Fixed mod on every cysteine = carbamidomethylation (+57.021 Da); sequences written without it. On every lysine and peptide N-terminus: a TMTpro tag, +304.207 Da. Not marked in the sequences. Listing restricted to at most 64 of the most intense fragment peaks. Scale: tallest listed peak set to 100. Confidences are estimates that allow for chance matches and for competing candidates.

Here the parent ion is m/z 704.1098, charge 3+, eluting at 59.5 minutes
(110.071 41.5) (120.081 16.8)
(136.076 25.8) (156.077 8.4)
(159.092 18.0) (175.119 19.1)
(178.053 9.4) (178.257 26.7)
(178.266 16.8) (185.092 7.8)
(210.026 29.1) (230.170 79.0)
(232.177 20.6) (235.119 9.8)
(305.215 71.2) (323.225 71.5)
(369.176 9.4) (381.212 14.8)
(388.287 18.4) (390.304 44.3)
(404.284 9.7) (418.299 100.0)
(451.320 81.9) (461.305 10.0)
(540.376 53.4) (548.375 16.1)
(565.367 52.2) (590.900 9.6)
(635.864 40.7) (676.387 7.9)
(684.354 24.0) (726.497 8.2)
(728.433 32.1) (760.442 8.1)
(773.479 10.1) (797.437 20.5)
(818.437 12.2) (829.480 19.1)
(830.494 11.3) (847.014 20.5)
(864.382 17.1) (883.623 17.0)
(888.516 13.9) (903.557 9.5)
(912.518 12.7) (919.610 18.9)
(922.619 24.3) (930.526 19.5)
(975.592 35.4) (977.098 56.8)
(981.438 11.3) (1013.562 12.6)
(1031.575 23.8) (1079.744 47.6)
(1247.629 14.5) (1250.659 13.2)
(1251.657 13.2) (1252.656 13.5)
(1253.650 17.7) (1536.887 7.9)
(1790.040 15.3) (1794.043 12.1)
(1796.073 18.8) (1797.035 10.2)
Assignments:
- 451.320: y1 +K
- 883.623: y2 +K
- 1079.744: y4 +PV
- 540.376: y4++
- 590.900: y5++ +T
- 773.479: y8++ +YTT
- 847.014: y9++ +F
- 418.299: b1 +I
- 565.367: b2 +F
- 728.433: b3 +Y
- 829.480: b4 +T
- 930.526: b5 +T
- 1031.575: b6 +T
- 912.518: b5-H2O
- 1013.562: b6-H2O
- 390.304: a1
- 120.081: imm F
- 136.076: imm Y
- 305.215: intact tag
Hits: {"IFYTTTPVKK": "99%"}
Mods: only the fixed ones | Calculated mass: 2109.3019 Da | Matched intensity: 43% | Backbone bonds with an ion: 8 of 9 | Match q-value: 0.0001 | Source protein: Endoribonuclease LACTB2 (Lactb2, Q99KR3) | Taxon: Mus musculus

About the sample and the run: Organism(s): Mus musculus. Conditions of this sample: material: heart. The proteins underwent trypsin digestion. Tandem mass spectra were obtained on Orbitrap Fusion Lumos by means of HCD fragmentation.